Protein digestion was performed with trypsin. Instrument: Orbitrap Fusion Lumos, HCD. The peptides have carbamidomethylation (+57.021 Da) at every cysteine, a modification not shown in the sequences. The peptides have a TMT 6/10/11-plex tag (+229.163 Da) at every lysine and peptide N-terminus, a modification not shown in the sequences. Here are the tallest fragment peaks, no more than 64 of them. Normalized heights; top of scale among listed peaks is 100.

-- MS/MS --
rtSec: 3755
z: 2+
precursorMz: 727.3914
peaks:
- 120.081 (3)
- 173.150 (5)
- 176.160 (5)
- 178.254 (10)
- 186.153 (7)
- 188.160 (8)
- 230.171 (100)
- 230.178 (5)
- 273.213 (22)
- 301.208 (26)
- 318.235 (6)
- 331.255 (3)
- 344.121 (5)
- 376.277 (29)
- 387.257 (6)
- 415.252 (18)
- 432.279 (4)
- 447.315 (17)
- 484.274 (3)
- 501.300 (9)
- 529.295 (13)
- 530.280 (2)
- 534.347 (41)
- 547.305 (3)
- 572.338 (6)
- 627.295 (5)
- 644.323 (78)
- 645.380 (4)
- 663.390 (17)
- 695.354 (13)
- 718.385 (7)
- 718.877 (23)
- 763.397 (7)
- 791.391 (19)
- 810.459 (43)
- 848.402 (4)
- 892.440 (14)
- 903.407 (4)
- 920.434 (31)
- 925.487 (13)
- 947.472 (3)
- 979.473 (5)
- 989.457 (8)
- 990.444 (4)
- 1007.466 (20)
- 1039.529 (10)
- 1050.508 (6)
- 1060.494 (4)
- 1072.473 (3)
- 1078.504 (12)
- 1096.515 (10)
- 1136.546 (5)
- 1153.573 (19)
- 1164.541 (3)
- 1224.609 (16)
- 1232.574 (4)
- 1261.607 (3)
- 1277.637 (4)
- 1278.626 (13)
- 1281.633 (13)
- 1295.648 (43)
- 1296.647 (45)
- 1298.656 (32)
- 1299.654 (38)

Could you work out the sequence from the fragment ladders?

The precursor at m/z 727.3914, charge 2+, has a neutral mass of 1452.768 Da.

The y series is read from the C-terminus and starts from water plus a proton (19.018):
y1 376.277: +357.259 = K(+229.16)
y2 447.315: +71.038 = A
y3 534.347: +87.032 = S
y4 663.390: +129.043 = E
y5 810.459: +147.069 = F
y6 925.487: +115.028 = D
y7 1039.529: +114.042 = N
y8 1153.573: +114.044 = N
Mass difference, last y ion to MH+: 300.20 = A with the terminal +229.16

Reading from the N-terminal end, the b series starts at a proton (1.007):
b1 301.208: +300.201 = A with the terminal +229.16
b2 415.252: +114.044 = N
b3 529.295: +114.043 = N
b4 644.323: +115.028 = D
b5 791.391: +147.068 = F
b6 920.434: +129.043 = E
b7 1007.466: +87.032 = S
b8 1078.504: +71.038 = A
Taking water and the last b ion from MH+ leaves 357.26 = K(+229.16)

The matched peptide is ANNDFESAK, calculated mass 1452.761 Da.

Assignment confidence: very strong, 99%
Peak identities: 376.277 is y1, 447.315 is y2, 534.347 is y3, 663.390 is y4, 810.459 is y5, 925.487 is y6, 1039.529 is y7, 1153.573 is y8, 301.208 is b1, 415.252 is b2, 529.295 is b3, 644.323 is b4, 791.391 is b5, 920.434 is b6, 1007.466 is b7, 1078.504 is b8, 645.380 is y4-H2O, 1136.546 is y8-NH3, 627.295 is b4-NH3, 903.407 is b6-NH3, 989.457 is b7-H2O, 990.444 is b7-NH3, 1060.494 is b8-H2O, 273.213 is a1, 387.257 is a2, 501.300 is a3, 763.397 is a5, 892.440 is a6, 979.473 is a7, 1050.508 is a8, 718.385 is prec-H2O^2, 718.877 is prec-NH3^2, 344.121 is internal NND, 120.081 is imm F, 230.171 is whole tag